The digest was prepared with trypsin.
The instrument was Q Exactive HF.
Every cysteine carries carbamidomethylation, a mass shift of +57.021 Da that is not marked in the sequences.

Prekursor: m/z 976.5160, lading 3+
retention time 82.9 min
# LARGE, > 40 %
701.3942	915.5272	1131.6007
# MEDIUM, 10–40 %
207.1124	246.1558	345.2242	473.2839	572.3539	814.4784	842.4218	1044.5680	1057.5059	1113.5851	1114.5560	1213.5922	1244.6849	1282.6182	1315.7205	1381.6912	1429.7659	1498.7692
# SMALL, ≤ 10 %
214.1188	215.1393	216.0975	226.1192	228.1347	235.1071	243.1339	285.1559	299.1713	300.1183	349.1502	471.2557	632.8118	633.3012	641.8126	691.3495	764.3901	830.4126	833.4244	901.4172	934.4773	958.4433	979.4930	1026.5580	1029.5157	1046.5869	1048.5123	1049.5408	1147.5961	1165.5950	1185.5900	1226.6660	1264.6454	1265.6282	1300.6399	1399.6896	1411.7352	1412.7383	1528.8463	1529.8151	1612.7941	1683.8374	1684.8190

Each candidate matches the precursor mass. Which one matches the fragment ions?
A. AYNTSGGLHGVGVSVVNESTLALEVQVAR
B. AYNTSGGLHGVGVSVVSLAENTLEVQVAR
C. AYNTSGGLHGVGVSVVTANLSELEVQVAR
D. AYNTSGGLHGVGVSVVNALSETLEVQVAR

AYNTSGGLHGVGVSVVNALSETLEVQVAR, choice D. Matched fragment ions of the b and y series: 19 for A, 18 for B, 17 for C and 25 for D.

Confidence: 99%
Fragment annotation:
y2 246.16
y3 345.22
y4 473.28
y5 572.35
y6 701.39
y7 814.48
y8 915.53
y9 1044.57
y10 1131.60
y11 1244.68
y12 1315.72
y13 1429.77
y14 1528.85
b2 235.11
b3 349.15
b9 901.42
b10 958.44
b11 1057.51
b13 1213.59
b14 1300.64
b15 1399.69
b16 1498.77
b17 1612.79
b18 1683.84
b18^2 842.42
y9-H2O 1026.56
y10-H2O 1113.59
y11-H2O 1226.67
y13-NH3 1412.74
b14-H2O 1282.62
b14-H2O^2 641.81
b15-H2O 1381.69
b15-H2O^2 691.35
b18-H2O^2 833.42
a2 207.11
a11 1029.52
int. VN 214.12
int. TL 215.14
int. NT 216.10
int. VQ 228.13
int. LE 243.13
int. VNA 285.16
int. NAL 299.17